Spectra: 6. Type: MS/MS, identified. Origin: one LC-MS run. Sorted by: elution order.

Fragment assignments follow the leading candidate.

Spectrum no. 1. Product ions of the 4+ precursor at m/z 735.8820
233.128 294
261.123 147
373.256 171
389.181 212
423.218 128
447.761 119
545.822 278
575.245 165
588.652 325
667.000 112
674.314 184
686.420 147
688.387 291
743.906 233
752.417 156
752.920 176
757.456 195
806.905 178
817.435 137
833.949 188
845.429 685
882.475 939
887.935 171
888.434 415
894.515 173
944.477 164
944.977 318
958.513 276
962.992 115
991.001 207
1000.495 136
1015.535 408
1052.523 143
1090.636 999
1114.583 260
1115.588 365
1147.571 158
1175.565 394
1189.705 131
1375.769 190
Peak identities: 373.256 (y(3)), 686.420 (y(6)), 757.456 (y(7)), 894.515 (y(8)), 447.761 (y(8)++), 1090.636 (y(10)), 545.822 (y(10)++), 1189.705 (y(11)), 1375.769 (y(13)), 688.387 (y(13)++), 752.417 (y(14)++), 833.949 (y(15)++), 882.475 (y(16)++), 588.652 (y(16)+++), 991.001 (y(18)++), 845.429 (b(8)), 423.218 (b(8)++), 958.513 (b(9)), 1015.535 (b(10)), 1175.565 (b(11)), 743.906 (y(14)-NH3++), 817.435 (a(8)), 1147.571 (a(11)), 233.128 (int(PY-CO)), 261.123 (int(PY)), 389.181 (int(PYQ)), 575.245 (int(PYQGE)), 674.314 (int(PYQGEV)), 752.920 (y(14)++ iso1)
What it could be:
  LRGSISC(+57.02)ALGC(+57.02)PYQGEVPVHAVVDVVR selected as M+2, 0.99
Matched intensity: 77%
Cleavages seen: 13 of 26
Species: Cupriavidus necator
Order not shown by the fragments: L1-A8, G15-E16, P18-V19, V22-D24, V25-R27

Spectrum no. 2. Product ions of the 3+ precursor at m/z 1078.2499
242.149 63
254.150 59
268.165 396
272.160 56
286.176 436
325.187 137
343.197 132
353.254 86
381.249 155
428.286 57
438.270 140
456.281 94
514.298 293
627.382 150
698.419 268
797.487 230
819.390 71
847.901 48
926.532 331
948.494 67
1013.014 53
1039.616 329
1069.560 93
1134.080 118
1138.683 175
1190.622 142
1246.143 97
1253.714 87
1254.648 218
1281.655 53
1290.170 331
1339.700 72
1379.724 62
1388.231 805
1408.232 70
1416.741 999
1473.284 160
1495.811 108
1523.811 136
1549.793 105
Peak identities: 514.298 (y(4)), 627.382 (y(5)), 698.419 (y(6)), 797.487 (y(7)), 926.532 (y(8)), 1039.616 (y(9)), 1138.683 (y(10)), 1253.714 (y(11)), 1495.811 (y(13)), 948.494 (y(16)++), 1013.014 (y(17)++), 1069.560 (y(18)++), 1134.080 (y(19)++), 1190.622 (y(20)++), 1254.648 (y(21)++), 1290.170 (y(22)++), 1339.700 (y(23)++), 1388.231 (y(24)++), 1416.741 (y(25)++), 1473.284 (y(26)++), 1523.811 (y(27)++), 286.176 (b(3)), 456.281 (b(5)), 1246.143 (y(21)-NH3++), 1281.655 (y(22)-NH3++), 1379.724 (y(24)-NH3++), 1408.232 (y(25)-NH3++), 268.165 (b(3)-H2O), 381.249 (b(4)-H2O), 438.270 (b(5)-H2O), 428.286 (a(5)), 242.149 (int(QL)), 254.150 (int(GPV)), 272.160 (int(TLG)), 325.187 (int(GPVA))
What it could be:
  ALTLGPVAQLELEREDNQDVIEVALPLER selected as M+2, 0.99
Matched intensity: 94%
Cleavages seen: 21 of 28
Species: Cupriavidus necator
Order not shown by the fragments: A1-L2, R14-D16, N17-Q18, P26-R29

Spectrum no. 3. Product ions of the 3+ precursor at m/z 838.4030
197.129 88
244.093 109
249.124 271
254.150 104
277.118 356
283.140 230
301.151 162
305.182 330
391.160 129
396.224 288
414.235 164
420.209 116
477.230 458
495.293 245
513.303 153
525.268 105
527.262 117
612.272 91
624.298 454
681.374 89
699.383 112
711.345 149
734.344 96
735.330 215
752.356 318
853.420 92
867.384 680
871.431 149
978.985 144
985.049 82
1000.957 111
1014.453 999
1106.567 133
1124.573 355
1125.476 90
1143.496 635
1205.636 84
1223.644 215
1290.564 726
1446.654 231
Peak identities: 305.182 (y(3)), 420.209 (y(4)), 477.230 (y(5)), 624.298 (y(6)), 752.356 (y(7)), 867.384 (y(8)), 1014.453 (y(9)), 1143.496 (y(10)), 1290.564 (y(11)), 1446.654 (y(13)), 1000.957 (y(18)++), 301.151 (b(4)), 414.235 (b(5)), 513.303 (b(6)), 699.383 (b(7)), 871.431 (b(9)), 1124.573 (b(12)), 1223.644 (b(13)), 734.344 (y(7)-H2O), 735.330 (y(7)-NH3), 1125.476 (y(10)-H2O), 283.140 (b(4)-H2O), 396.224 (b(5)-H2O), 495.293 (b(6)-H2O), 681.374 (b(7)-H2O), 853.420 (b(9)-H2O), 1106.567 (b(12)-H2O), 1205.636 (b(13)-H2O), 197.129 (int(PV)), 244.093 (int(DQ)), 249.124 (int(FE-CO)), 254.150 (int(GPV)), 277.118 (int(FE)), 391.160 (int(FDQ))
What it could be:
  AAGTIVWN(+0.98)GPVGVFEFDQFGN(+0.98)GTK, 0.95
Matched intensity: 93%
Cleavages seen: 16 of 23
Species: Cupriavidus necator
Order not shown by the fragments: A1-T4, N8-G9, P10-V11, G22-K24

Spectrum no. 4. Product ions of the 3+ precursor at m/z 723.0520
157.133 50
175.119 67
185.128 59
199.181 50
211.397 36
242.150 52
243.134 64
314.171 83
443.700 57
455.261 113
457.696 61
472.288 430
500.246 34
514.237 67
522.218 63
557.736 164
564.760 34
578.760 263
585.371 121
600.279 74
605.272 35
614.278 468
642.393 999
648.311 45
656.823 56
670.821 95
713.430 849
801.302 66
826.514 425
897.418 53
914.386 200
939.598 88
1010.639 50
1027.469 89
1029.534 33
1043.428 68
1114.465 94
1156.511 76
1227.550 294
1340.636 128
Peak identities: 175.119 (y(1)), 472.288 (y(4)), 585.371 (y(5)), 642.393 (y(6)), 713.430 (y(7)), 826.514 (y(8)), 939.598 (y(9)), 1010.639 (y(10)), 801.302 (b(7)), 914.386 (b(8)), 457.696 (b(8)++), 1027.469 (b(9)), 514.237 (b(9)++), 1156.511 (b(10)), 578.760 (b(10)++), 1227.550 (b(11)), 614.278 (b(11)++), 1340.636 (b(12)), 670.821 (b(12)++), 455.261 (y(4)-NH3), 605.272 (b(11)-H2O++), 157.133 (int(AL-CO)), 185.128 (int(AL)), 242.150 (int(AGI)), 243.134 (int(LE)), 314.171 (int(LEA))
What it could be:
  IDM(+15.99)C(+57.02)HAGILEALLAGLPSIR selected as M+1, 0.99
Matched intensity: 86%
Cleavages seen: 11 of 19
Species: Cupriavidus necator
Order not shown by the fragments: I1-G7, P17-I19

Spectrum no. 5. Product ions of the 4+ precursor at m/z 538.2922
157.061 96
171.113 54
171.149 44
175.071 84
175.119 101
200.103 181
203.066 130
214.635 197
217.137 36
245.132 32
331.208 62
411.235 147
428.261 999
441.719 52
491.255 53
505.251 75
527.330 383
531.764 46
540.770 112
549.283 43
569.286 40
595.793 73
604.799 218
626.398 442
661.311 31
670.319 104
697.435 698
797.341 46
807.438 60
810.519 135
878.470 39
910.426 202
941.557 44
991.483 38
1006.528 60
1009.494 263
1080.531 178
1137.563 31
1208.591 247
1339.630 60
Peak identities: 175.119 (y(1)), 331.208 (y(3)), 428.261 (y(4)), 214.635 (y(4)++), 527.330 (y(5)), 626.398 (y(6)), 697.435 (y(7)), 810.519 (y(8)), 941.557 (y(9)), 203.066 (b(2)), 797.341 (b(8)), 910.426 (b(9)), 1009.494 (b(10)), 505.251 (b(10)++), 1080.531 (b(11)), 540.770 (b(11)++), 1208.591 (b(12)), 604.799 (b(12)++), 1339.630 (b(13)), 670.319 (b(13)++), 411.235 (y(4)-NH3), 991.483 (b(10)-H2O), 531.764 (b(11)-H2O++), 595.793 (b(12)-H2O++), 661.311 (b(13)-H2O++), 175.071 (a(2)), 171.113 (int(VA)), 200.103 (int(AQ)), 217.137 (int(ML-CO)), 245.132 (int(ML))
What it could be:
  SDSAALHDLVAQMLAVVPGVR selected as M+1, 0.99
Matched intensity: 91%
Cleavages seen: 13 of 20
Species: Cupriavidus necator
Order not shown by the fragments: S1-D2, S3-D8, G19-V20

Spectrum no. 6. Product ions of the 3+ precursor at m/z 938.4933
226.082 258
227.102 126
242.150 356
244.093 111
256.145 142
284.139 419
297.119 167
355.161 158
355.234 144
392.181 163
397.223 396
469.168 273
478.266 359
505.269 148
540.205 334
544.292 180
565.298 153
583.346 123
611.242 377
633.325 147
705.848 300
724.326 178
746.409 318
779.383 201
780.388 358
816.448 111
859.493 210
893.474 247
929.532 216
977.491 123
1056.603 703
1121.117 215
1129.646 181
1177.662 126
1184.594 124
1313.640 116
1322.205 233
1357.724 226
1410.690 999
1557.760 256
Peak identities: 478.266 (y(4)), 565.298 (y(5)), 780.388 (y(7)), 893.474 (y(8)), 1184.594 (y(10)), 1313.640 (y(11)), 1410.690 (y(12)), 705.848 (y(12)++), 1557.760 (y(13)), 779.383 (y(13)++), 977.491 (y(16)++), 242.150 (b(3)), 355.234 (b(4)), 633.325 (b(6)), 746.409 (b(7)), 859.493 (b(8)), 227.102 (int(PE)), 256.145 (int(PW-CO)), 284.139 (int(PW)), 355.161 (int(PEQ)), 392.181 (int(LYD)), 397.223 (int(IPW)), 505.269 (int(LYDL)), 544.292 (int(PWLF))
What it could be:
  AAVLYDLIPWLFPEQYLNTSPSFK selected as M+1, 0.99
Matched intensity: 62%
Cleavages seen: 13 of 23
Species: Cupriavidus necator
Order not shown by the fragments: A1-V3, Y5-D6, P9-L11, Q15-Y16, N18-T19, P21-K24

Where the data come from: The sample originates from Cupriavidus necator H16. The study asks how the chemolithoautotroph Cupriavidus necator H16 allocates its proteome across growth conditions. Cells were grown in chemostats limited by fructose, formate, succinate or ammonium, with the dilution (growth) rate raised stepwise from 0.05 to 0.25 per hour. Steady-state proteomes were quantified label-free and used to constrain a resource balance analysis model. The sample was digested using trypsin. These are HCD spectra acquired on Q Exactive HF.